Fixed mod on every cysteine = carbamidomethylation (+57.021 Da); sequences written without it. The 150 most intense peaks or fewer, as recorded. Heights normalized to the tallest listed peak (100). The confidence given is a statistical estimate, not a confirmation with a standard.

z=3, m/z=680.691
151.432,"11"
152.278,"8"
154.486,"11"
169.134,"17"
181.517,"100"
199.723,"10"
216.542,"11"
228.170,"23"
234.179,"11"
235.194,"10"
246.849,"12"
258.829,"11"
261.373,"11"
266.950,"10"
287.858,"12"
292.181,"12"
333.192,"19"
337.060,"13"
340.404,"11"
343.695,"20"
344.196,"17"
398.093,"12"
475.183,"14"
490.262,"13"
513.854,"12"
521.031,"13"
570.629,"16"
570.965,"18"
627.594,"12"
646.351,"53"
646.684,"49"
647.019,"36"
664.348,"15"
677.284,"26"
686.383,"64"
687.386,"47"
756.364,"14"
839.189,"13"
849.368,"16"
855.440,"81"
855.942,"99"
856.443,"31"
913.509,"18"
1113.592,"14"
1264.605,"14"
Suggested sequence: M(+15.99)KGVTIGNFYGGIPVTQNK
Probability correct: 60%
Not ruled out: none
Assigned peaks: y6++ 343.695; y6++ M+1 344.196; y4+ 490.262; y6+ 686.383; y6+ M+1 687.386; y9+ 913.509

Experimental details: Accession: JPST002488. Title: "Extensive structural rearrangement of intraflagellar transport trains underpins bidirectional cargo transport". The sample derives from Chlamydomonas reinhardtii. The sample: strain: CC-4422 (dhc1b-3, mt+); genotype: dhc1b-3 temperature-sensitive dynein-2 heavy chain mutant; material: cilia; treatment: 34 °C for 10 hours, in situ DSSO cross-linking; medium: Tris-acetate-phosphate (TAP); extract: DSSO cross-linked peptides, size exclusion chromatography fraction; fraction: SEC C4. Digestion protease: trypsin. Acquired on Orbitrap Eclipse.